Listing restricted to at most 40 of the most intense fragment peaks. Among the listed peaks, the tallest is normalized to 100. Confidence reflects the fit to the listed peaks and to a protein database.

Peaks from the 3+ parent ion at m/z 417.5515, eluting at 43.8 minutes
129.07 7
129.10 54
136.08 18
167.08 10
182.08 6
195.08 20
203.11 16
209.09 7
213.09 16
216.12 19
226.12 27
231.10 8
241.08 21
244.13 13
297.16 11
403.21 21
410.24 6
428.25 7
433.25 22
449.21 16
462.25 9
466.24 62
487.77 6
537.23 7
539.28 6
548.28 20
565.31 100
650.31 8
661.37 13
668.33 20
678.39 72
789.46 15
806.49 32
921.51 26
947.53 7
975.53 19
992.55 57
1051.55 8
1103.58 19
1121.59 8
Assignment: EEADKLVRQY
How sure: 0.99
Competing matches: none found
Elemental formula: C54H87N15O19; Calculated monoisotopic mass: 1249.6303 Da; Mass error: +1.9 ppm; Share of listed intensity explained: 68%; Cleavages seen: 8 of 9; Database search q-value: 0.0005
Assigned peaks:
m/z 182.08: y(1) +Y
m/z 466.24: y(3) +RQ
m/z 565.31: y(4) +V
m/z 678.39: y(5) +L
m/z 806.49: y(6) +K
m/z 921.51: y(7) +D
m/z 992.55: y(8) +A
m/z 1121.59: y(9) +E
m/z 449.21: y(3)-NH3
m/z 548.28: y(4)-NH3
m/z 661.37: y(5)-NH3
m/z 789.46: y(6)-NH3
m/z 975.53: y(8)-NH3
m/z 487.77: y(8)-H2O 2+
m/z 1103.58: y(9)-H2O
m/z 241.08: b(2)-H2O
m/z 668.33: b(6)-H2O
m/z 462.25: b(8)-H2O 2+
m/z 1051.55: b(9)-H2O
m/z 231.10: a(2)
m/z 244.13: int(DK)
m/z 428.25: int(ADKL)
m/z 136.08: imm. Y

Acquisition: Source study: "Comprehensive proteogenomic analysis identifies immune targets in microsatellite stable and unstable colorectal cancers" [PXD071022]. The material is from Homo sapiens. Sample conditions: material: primary tumor tissue (colon); clinical group: colorectal signet ring cell carcinoma; extract: HLA class I peptides (W6/32 immunoprecipitation). Enzyme field: none; sample not digested. MS/MS acquired on Orbitrap Ascend.